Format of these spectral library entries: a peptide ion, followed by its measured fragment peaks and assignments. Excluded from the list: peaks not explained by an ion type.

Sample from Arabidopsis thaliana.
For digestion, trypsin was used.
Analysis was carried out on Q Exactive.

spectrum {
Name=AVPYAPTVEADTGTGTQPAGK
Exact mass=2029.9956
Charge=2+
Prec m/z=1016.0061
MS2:
474.2733 (2) <a5>
502.2643 (3) <b5>
601.3402 (2) <y6>
629.3347 (3) <internal PYAPTV>
658.3552 (3) <y7>
765.3826 (7) <y16++>
800.9034 (5) <y17++>
816.4244 (2) <y9>
917.4708 (10) <y10>
930.9531 (16) <y19++>
1032.4852 (7) <y11>
1103.5383 (11) <y12>
1214.5793 (3) <y13-H2O>
1232.5785 (15) <y13>
1512.7386 (5) <y16-NH3>
1529.7487 (100) <y16>
1600.7749 (12) <y17>
}
Match probability: 0.99

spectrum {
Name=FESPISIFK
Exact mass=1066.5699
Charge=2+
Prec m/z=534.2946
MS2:
494.2956 (30) <y4>
607.3904 (15) <y5>
704.4378 (42) <y6>
791.4699 (100) <y7>
920.5159 (20) <y8>
}
Match probability: 0.99

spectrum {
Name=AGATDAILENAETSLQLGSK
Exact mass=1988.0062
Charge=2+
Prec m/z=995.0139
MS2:
398.1656 (9) <b5-H2O>
404.2509 (9) <y4>
416.1784 (6) <b5>
469.1975 (9) <b6-H2O>
514.2901 (4) <y5-H2O>
532.3110 (8) <y5>
572.3082 (5) <a7>
582.2960 (5) <b7-H2O>
600.2966 (9) <b7>
685.3923 (1) <a8>
695.3733 (2) <y13++>
713.3853 (4) <b8>
732.4218 (9) <y7>
824.4070 (2) <b9-H2O>
833.4791 (10) <y8>
962.5156 (11) <y9>
986.4922 (2) <prec-NH3++>
1027.5043 (2) <b11>
1033.5499 (12) <y10>
1147.5999 (35) <y11>
1258.6292 (11) <y12-H2O>
1276.6429 (59) <y12>
1371.7155 (10) <y13-H2O>
1389.7235 (100) <y13>
1502.8162 (33) <y14>
1573.8383 (11) <y15>
}
Match probability: 0.99